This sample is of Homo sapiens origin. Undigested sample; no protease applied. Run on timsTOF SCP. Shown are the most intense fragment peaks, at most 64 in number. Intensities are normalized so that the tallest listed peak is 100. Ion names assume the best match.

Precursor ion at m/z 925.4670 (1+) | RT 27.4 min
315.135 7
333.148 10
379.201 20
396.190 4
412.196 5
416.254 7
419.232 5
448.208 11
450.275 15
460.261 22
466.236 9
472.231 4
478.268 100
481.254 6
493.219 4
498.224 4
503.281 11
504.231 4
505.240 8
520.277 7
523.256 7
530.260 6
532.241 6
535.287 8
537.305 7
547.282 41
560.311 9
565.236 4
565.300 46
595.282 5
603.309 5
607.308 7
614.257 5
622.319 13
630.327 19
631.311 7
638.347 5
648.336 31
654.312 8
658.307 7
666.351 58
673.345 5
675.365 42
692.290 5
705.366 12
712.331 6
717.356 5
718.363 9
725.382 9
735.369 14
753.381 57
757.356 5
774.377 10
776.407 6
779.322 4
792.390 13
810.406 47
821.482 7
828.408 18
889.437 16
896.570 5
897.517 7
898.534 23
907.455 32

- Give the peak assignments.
  448.21 is y5+, 547.28 is y6+ +V, 675.37 is y7+ +K, 379.20 is b3+ +SYK, 478.27 is b4+ +V, 565.30 is b5+ +S, 666.35 is b6+ +T, 753.38 is b7+ +S, 810.41 is b8+ +G, 460.26 is b4-H2O+, 648.34 is b6-H2O+, 735.37 is b7-H2O+, 792.39 is b8-H2O+, 450.28 is a4+, 537.31 is a5+, 638.35 is a6+, 725.38 is a7+, 907.46 is parent-H2O+, 333.15 is STSG internal, 416.25 is KVST internal

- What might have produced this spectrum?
  SYKVSTSGP [0.99]

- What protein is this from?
  Keratin, type II cytoskeletal 8 (KRT8, P05787), residues 9 to 17.

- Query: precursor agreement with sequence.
  The calculated m/z equals 925.4625; accordingly, the error equals +4.8 ppm.

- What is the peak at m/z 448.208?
  It is y5+ at m/z 448.208: the last 5 residues (STSGP), charge 1+.

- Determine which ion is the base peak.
  m/z 478.268 is labelled b4+, which refers to the first 4 residues (SYKV), charge 1+.